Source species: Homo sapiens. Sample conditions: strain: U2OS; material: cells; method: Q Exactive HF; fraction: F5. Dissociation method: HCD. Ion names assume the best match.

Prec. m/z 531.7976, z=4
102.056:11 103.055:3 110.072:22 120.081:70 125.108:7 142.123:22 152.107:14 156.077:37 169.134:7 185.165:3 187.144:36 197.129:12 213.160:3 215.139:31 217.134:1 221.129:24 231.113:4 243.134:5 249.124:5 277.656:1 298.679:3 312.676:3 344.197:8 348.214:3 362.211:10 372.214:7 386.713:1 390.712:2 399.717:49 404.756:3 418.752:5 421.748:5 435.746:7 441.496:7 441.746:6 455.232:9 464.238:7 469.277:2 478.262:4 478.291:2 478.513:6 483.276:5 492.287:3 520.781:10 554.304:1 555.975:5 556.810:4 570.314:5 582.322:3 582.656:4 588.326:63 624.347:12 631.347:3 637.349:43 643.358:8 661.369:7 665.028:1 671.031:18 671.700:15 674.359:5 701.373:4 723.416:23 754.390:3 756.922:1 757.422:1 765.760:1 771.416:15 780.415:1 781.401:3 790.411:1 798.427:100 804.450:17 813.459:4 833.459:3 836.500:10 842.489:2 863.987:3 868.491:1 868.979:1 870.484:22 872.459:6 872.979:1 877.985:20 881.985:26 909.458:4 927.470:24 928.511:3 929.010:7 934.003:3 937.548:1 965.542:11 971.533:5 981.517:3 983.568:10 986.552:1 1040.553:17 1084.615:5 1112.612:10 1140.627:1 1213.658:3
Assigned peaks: 156.077 y1 | 554.304 y4 | 277.656 y4 2+ | 701.373 y5 | 798.427 y6 | 399.717 y6 2+ | 927.470 y7 | 464.238 y7 2+ | 1040.553 y8 | 520.781 y8 2+ | 570.314 y9 2+ | 833.459 y14 2+ | 555.975 y14 3+ | 881.985 y15 2+ | 588.326 y15 3+ | 441.496 y15 4+ | 637.349 y16 3+ | 478.262 y16 4+ | 671.031 y17 3+ | 215.139 b2 | 362.211 b3 | 1084.615 b10 | 863.987 b15 2+ | 780.415 y6-H2O | 781.401 y6-NH3 | 390.712 y6-H2O 2+ | 909.458 y7-H2O | 455.232 y7-H2O 2+ | 872.979 y15-H2O 2+ | 197.129 b2-H2O | 344.197 b3-H2O | 187.144 a2 | 185.165 int VL-CO | 213.160 int VL | 221.129 int TF-CO | 231.113 int TF-H2O | 243.134 int LE | 249.124 int TF | 624.347 int PVRDGV | 643.358 int PFRLE | 102.056 imm. E | 110.072 imm. H | 120.081 imm. F | 441.746 y15 4+ M+1 | 478.513 y16 4+ M+1
Proposed sequence: LTFPVRDGVVLEPFRLEH
Confidence: high, 99%
Also possible: none in contention
Mods: none
Molecular formula: C99H154N26O26
Calculated mass: 2123.1528 Da
Precursor mass error: +4.0 ppm
Intensity explained: 69%
Protein: Zinc finger MIZ domain-containing protein 1 (ZMIZ1, Q9ULJ6)
Residues: 564-581
Taxon: Homo sapiens
Neutral mass: 2123.161 Da
Stretches of unproven order: V5-V9, L16-E17